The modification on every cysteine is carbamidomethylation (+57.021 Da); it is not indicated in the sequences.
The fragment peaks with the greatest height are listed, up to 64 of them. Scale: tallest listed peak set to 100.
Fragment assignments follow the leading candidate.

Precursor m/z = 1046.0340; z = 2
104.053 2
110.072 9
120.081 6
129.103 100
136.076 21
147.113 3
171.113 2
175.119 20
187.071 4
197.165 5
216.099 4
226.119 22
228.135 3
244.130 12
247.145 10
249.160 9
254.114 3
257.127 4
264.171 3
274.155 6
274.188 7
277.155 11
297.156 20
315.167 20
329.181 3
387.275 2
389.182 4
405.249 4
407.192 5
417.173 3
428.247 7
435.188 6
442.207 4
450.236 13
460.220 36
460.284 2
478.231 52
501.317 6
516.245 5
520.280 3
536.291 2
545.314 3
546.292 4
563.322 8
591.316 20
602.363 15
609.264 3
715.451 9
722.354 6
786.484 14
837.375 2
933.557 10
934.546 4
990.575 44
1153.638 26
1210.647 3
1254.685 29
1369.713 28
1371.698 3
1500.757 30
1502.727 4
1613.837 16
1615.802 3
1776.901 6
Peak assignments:
175.119	y1 +R
274.188	y2 +V
387.275	y3 +I
501.317	y4 +N
602.363	y5 +T
715.451	y6 +I
786.484	y7 +A
933.557	y8 +F
990.575	y9 +G
1153.638	y10 +Y
1254.685	y11 +T
1369.713	y12 +D
1500.757	y13 +M
1613.837	y14 +L
1776.901	y15 +Y
187.071	b2 +AD
315.167	b3 +K
478.231	b4 +Y
591.316	b5 +L
722.354	b6 +M
837.375	b7 +D
297.156	b3-18
460.220	b4-18
450.236	a4
563.322	a5
216.099	int TN
228.135	int NI
244.130	int DK
249.160	int YL-28
277.155	int YL
329.181	int ITN
405.249	int KYL
407.192	int DKY
520.280	int DKYL
536.291	int KYLM
104.053	M immonium
120.081	F immonium
136.076	Y immonium
Sequence: ADKYLMDTYGFAITNIVR [high, 99%]
Elemental formula: C95H147N23O28S
Theoretical neutral mass: 2090.0507 Da
Precursor error: +1.3 ppm
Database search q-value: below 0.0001
Organism: Neurospora crassa
Measured neutral mass: 2090.053 Da
Order taken from the database: A1-D2

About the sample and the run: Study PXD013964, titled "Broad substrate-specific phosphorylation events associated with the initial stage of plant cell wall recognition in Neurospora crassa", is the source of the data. Sample from Neurospora crassa. Protease: trypsin. Instrument for these spectra: Q Exactive.